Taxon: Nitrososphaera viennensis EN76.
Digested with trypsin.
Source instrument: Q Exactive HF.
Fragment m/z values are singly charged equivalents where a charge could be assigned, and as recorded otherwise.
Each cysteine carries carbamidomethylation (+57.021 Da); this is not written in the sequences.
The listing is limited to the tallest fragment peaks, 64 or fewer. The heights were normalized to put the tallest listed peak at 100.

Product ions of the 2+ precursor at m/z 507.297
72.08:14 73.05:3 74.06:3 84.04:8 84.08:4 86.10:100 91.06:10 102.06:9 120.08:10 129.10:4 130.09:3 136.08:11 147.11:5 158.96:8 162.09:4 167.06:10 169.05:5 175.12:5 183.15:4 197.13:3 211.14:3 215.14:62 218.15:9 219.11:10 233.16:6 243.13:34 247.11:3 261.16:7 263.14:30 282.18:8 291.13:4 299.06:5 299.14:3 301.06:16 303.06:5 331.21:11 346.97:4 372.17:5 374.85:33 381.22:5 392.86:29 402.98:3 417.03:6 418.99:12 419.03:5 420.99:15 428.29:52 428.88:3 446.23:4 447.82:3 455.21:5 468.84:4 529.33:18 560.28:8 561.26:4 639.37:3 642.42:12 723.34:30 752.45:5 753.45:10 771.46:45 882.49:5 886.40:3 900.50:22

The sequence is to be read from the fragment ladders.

The precursor appears at m/z 507.297 with charge 2+; its neutral mass is 1012.579 Da.

Reading the y ions from the C-terminus, with water plus a proton (19.018) as the start:
y1 147.11: +128.09 = K
y2 218.15: +71.04 = A
y4 428.29: +210.14 = a mass that would fit L/I + P
y5 529.33: +101.04 = T
y6 642.42: +113.09 = L/I
y7 771.46: +129.04 = E
y8 900.50: +129.04 = E
The whole peptide (MH+) lies 113.09 above the last y ion, matching L/I

b series, N-terminal residue first, counted from a proton (1.007):
b2 243.13: +242.12 = a mass that would fit E + L/I, or K + N
b3 372.17: +129.04 = E

Sequence with mass gaps: LEELT[210.14]AK. I and L are not distinguished.

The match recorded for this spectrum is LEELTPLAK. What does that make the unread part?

The gap of 210.14 is PL, calculated 210.137.
Whole peptide: calculated 1012.580 Da, measured 1012.579.

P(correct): 0.99
Ions assigned:
immonium L/I 86.10
a2 215.14
y4 428.29
y7 771.46
b2 243.13
y8 900.50
y5 529.33
y6 642.42
y7-H2O 753.45
y2 218.15
immonium E 102.06
internal PLA 282.18
immonium E-H2O 84.04
y8-H2O 882.49
b3 372.17
y1 147.11
y1-H2O 129.10
internal PL-CO 183.15
immonium K-NH3 84.08
y1-NH3 130.09
internal PL 211.14
immonium T 74.06